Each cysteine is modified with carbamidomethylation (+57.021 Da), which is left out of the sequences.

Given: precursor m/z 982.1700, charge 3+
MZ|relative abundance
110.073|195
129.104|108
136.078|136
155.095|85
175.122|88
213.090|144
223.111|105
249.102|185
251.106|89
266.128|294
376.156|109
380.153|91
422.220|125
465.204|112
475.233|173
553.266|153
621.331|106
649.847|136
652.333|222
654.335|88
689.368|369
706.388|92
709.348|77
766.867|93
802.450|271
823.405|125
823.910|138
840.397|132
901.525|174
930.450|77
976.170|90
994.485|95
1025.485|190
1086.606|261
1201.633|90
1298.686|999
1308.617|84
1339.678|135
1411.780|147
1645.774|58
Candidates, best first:
1) [+42.0106]-VRAAASSSPERSYELPDGQVITIGNER (0.90)
Modified residues: acetylation on the N-terminus
Elemental formula: C124H202N38O45
Calculated mass: 2943.4686 Da
Intensity explained: 55%
Bond coverage: 10 of 26
Protein: Beta-actin-like protein 2 (ACTBL2, Q562R1)
Species: Homo sapiens
Neutral mass: 2943.488 Da
Fragment ions:
y(1)	175.122
y(4)	475.233
y(6)	689.368
y(7)	802.450
y(8)	901.525
y(10)	1086.606
y(11)	1201.633
y(12)	1298.686
y(12) 2+	649.847
y(13)	1411.780
y(13) 2+	706.388
b(12) 2+	621.331
prec-H2O 3+	976.170
PD internal	213.090
SY-CO internal	223.111
SY internal	251.106
SYE internal	380.153
immonium Y	136.078

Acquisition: The analysed material came from Homo sapiens. Fragmented using HCD.